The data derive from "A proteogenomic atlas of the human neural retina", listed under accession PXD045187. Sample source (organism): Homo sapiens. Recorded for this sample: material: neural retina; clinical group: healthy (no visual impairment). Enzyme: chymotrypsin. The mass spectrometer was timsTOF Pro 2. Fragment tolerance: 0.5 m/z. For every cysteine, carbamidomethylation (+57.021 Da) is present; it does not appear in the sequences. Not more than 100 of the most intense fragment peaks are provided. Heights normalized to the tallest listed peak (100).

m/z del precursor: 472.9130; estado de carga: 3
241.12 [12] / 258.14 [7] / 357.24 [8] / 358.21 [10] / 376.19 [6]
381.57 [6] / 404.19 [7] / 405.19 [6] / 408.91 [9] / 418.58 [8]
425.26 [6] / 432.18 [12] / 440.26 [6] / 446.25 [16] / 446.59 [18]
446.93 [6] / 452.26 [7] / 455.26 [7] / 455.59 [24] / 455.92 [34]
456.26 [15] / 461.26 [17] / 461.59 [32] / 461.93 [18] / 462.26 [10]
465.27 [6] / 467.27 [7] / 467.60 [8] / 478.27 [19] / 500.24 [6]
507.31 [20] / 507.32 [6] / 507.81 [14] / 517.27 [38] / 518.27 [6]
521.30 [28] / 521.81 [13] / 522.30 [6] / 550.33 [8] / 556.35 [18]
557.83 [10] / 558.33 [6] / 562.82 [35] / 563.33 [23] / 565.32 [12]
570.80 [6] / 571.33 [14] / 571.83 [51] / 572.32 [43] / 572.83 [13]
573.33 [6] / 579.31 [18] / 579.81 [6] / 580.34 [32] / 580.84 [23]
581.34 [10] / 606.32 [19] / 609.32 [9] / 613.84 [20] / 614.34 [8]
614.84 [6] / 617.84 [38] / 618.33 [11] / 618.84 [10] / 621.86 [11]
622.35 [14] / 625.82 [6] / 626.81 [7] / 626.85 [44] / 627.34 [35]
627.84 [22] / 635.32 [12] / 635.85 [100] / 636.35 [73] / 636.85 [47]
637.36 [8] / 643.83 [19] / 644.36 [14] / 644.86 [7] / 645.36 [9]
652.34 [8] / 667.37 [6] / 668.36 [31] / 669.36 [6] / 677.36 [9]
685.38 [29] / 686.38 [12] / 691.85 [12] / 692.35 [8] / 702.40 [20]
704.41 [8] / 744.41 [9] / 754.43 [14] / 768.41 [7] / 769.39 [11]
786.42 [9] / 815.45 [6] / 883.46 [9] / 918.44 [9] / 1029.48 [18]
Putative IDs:
* LKDCPTGRITQQ, 99%
Elemental formula: C58H101N19O20S | Cleavages seen: 8 of 11 | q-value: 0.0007 | Measured neutral mass: 1415.717 Da | Residues whose order the peaks leave open: K2-D3, G7-I9
Peaks accounted for:
- 258.14: y2-NH3+
- 357.24: b3+
- 358.21: b6++ or y3-H2O+
- 376.19: y3+
- 455.92: b8-H2O++
- 500.24: b4-NH3+
- 517.27: b4+
- 518.27: b4+ isotope
- 521.30: b9++
- 562.82: b10-H2O++
- 571.83: b10++
- 614.34: b5+
- 626.85: b11-H2O++
- 635.85: b11++
- 652.34: y11++
- 702.40: y6+